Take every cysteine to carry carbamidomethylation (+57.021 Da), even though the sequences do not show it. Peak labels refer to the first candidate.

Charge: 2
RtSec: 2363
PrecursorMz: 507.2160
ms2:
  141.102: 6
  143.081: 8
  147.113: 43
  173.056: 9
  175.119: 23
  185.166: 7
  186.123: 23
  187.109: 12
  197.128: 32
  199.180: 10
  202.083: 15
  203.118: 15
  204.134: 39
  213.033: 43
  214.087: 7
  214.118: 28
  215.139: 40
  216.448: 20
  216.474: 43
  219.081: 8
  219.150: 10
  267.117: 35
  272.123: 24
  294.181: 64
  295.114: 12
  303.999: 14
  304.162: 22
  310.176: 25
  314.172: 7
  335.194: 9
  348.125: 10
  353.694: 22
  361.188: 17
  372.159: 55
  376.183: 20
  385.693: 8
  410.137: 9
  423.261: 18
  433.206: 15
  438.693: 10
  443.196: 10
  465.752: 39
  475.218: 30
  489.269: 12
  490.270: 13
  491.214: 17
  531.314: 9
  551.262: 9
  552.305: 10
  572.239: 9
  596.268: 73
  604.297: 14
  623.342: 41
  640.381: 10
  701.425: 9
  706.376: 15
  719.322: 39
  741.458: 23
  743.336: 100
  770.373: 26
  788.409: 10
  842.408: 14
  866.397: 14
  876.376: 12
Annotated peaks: 147.113 = y(1); 204.134 = y(2); 376.183 = y(4); 491.214 = y(5); 604.297 = y(6); 719.322 = y(7); 866.397 = y(8); 295.114 = b(2); 410.137 = b(3); 186.123 = y(2)-H2O; 187.109 = y(2)-NH3; 267.117 = a(2); 475.218 = precursor-CH4SO^2+
Top hit: M[+15.9949]FDLN[+0.9840]GDGK (confidence 99%)
Modified residues: oxidation on M1 and deamidation on N5
Elemental formula: C42H64N10O17S
Calculated monoisotopic mass: 1012.4172 Da
Error: +0.3 ppm
Backbone bonds with an ion: 7 of 8
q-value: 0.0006
Protein's organism: Bos taurus
Order taken from the database: G6-D7

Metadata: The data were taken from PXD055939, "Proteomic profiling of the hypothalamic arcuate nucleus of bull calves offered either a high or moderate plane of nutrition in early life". The specimen is from Bos taurus. Recorded for this sample: material: hypothalamic arcuate nucleus. Digestion was done with trypsin. Mass spectrometer Q Exactive HF, fragmentation HCD.